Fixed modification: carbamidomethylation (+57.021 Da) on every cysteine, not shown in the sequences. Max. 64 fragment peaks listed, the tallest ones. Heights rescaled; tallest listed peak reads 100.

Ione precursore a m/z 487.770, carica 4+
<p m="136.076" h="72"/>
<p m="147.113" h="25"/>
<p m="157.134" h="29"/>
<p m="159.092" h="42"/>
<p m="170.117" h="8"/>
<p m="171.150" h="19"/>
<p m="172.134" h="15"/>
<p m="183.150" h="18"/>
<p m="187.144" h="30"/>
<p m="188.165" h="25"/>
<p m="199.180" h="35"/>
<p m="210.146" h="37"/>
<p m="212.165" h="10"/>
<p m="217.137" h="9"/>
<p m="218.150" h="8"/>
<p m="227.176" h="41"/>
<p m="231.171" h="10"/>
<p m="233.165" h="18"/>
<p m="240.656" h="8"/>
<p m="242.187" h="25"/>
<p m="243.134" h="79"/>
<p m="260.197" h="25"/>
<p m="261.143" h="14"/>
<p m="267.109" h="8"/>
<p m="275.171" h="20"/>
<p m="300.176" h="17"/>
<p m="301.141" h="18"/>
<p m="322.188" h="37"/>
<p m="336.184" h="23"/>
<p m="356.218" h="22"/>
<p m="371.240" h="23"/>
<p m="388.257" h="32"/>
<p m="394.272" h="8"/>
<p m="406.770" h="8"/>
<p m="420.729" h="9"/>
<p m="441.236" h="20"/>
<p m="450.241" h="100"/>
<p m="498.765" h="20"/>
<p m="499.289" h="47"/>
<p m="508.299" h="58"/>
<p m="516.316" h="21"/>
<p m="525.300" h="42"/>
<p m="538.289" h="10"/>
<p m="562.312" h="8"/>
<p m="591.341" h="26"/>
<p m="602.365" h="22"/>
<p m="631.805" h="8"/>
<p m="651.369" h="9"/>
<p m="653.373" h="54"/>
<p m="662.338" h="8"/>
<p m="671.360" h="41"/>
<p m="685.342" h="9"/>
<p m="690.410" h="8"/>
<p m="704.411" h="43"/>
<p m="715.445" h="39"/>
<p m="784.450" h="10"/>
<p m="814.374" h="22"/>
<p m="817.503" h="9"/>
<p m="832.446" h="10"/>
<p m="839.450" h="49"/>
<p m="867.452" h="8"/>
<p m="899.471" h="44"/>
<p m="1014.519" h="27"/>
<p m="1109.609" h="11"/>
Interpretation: TIRHYLDPLWHQLGAK
Certainty: 0.99
Mods: none
Molecular formula: C91H138N26O22
Calculated mass: 1947.0479 Da
Matched intensity: 50%
Bonds covered: 14 of 15
Organism: Homo sapiens
Observed mass: 1947.051 Da
Marked peaks:
136.08  imm Y
147.11  y1+
159.09  imm W
187.14  a2+
218.15  y2+
275.17  y3+
336.18  b5++
371.24  b3+
388.26  y4+
441.24  b7-H2O++
450.24  b7++
498.77  b8++
499.29  y5-NH3+
508.30  b4+
516.32  y5+
525.30  y9++
653.37  y6+
662.34  int(PLWHQ)
671.36  b5+
784.45  b6+
839.45  y7+
867.45  y14++
899.47  b7+
1109.61  b9+

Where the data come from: Taxon: Homo sapiens. Sample details: strain: U2OS; treatment: hydroxyurea; time: 2 h; extract: His10-SUMO-2 conjugate purification (denaturing). Enzymatic digestion was performed using trypsin. Ion dissociation was performed by HCD.